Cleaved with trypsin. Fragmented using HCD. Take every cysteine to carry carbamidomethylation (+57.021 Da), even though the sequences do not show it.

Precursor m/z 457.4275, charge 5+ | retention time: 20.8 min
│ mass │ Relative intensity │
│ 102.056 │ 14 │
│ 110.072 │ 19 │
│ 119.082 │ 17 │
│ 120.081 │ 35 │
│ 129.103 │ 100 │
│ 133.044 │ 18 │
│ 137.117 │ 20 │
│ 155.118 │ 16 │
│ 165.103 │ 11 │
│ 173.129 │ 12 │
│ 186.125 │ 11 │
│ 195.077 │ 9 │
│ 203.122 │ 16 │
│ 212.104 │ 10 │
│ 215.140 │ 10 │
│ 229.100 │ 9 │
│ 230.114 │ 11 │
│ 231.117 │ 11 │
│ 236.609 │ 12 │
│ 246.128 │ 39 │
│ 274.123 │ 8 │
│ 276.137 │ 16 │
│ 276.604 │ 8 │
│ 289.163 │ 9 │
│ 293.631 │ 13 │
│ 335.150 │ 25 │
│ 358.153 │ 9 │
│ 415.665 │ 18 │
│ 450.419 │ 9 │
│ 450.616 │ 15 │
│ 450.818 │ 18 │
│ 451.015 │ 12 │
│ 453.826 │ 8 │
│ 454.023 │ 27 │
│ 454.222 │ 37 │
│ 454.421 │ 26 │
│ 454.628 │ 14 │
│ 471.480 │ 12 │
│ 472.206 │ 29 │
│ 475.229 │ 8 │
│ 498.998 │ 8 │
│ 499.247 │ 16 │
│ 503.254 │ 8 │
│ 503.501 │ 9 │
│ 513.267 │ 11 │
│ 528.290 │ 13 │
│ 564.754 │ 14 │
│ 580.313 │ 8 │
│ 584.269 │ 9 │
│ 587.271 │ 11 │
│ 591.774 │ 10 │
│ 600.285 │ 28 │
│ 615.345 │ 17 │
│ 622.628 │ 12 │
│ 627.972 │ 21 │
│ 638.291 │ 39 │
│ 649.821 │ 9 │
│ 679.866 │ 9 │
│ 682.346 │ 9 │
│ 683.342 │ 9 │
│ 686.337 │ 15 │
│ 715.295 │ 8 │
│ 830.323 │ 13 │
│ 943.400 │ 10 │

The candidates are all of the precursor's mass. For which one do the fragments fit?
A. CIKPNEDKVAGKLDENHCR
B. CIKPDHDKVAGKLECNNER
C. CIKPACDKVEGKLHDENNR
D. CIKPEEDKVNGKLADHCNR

Which one? A, CIKPNEDKVAGKLDENHCR.

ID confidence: 0.99
Peak annotations: 102.056 [immonium E], 110.072 [immonium H], 133.044 [a1], 236.609 [y3²⁺], 246.128 [a2], 274.123 [b2], 293.631 [y4²⁺], 335.150 [y2], 358.153 [y5²⁺], 415.665 [y6²⁺], 453.826 [parent-H2O⁵⁺], 454.023 [parent-NH3⁵⁺], 454.222 [parent-NH3⁵⁺ 13C], 454.421 [parent-NH3⁵⁺ 13C2], 472.206 [y3], 584.269 [PNEDK internal], 591.774 [y10-NH3²⁺], 600.285 [y10²⁺], 627.972 [y16³⁺], 649.821 [y11²⁺], 683.342 [PNEDKV internal], 715.295 [y5], 830.323 [y6], 943.400 [y7]